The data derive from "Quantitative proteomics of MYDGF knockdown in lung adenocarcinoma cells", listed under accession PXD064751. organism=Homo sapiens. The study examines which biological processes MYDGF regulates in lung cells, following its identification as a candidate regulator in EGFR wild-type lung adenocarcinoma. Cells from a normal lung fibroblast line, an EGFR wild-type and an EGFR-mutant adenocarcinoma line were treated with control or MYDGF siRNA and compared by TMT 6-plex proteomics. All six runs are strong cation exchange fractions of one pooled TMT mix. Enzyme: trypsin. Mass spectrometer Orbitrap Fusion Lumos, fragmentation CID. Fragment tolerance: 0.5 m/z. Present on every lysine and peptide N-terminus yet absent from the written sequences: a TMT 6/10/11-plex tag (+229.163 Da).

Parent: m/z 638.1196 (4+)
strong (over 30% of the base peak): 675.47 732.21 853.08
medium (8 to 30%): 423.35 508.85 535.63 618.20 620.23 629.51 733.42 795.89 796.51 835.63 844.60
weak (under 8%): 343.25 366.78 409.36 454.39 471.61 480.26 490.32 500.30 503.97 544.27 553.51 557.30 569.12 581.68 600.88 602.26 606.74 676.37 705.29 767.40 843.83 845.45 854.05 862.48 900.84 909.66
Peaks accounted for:
343.25: b1
423.35: b5++
490.32: b2
508.85: b7++
618.20: b3
675.47: y9++
732.21: b4 or y10++
767.40: y11++
795.89: y12++
853.08: y13++
909.66: y14++
Candidate: IFQNLNGALDEVVLKFDR (confident, 99%)
Monoisotopic mass: 2548.4419 Da; Mass error: +2.9 ppm; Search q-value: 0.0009; Protein's organism: Homo sapiens; Stretches of unproven order: A8-L9, D10-R18